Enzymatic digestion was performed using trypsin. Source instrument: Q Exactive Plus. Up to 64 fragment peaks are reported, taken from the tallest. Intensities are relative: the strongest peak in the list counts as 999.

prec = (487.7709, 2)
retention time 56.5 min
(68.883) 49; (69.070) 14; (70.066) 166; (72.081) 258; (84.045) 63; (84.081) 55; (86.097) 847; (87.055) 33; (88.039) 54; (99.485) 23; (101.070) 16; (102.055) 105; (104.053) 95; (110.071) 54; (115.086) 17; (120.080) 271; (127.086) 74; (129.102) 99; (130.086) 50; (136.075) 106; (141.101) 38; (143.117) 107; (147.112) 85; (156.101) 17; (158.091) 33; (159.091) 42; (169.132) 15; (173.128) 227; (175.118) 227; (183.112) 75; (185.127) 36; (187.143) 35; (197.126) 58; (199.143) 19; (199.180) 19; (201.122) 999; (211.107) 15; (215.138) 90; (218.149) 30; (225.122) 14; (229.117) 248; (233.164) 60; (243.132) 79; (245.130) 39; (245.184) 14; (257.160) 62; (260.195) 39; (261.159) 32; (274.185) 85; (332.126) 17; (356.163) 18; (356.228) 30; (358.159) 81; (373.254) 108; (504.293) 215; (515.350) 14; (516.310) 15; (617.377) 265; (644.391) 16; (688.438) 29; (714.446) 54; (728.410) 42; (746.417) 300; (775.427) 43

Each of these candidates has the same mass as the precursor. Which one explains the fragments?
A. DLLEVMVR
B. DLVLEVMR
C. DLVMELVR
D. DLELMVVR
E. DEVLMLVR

Which one? D, DLELMVVR. Number of matched b and y ions: 5 for A, 3 for B, 5 for C, 8 for D and 2 for E.

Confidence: almost certain
Identified fragments:
* 72.081 = imm V
* 84.045 = imm E-H2O
* 86.097 = imm L/I
* 88.039 = a1
* 102.055 = imm E
* 104.053 = imm M
* 158.091 = y1-NH3
* 175.118 = y1
* 199.143 = int VV
* 201.122 = a2
* 211.107 = b2-H2O
* 215.138 = int LE-CO
* 225.122 = int LE-H2O
* 229.117 = b2
* 243.132 = int LE
* 245.130 = int LM
* 257.160 = y2-NH3
* 274.185 = y2
* 356.228 = y3-NH3
* 358.159 = b3
* 373.254 = y3
* 504.293 = y4
* 617.377 = y5
* 728.410 = y6-H2O
* 746.417 = y6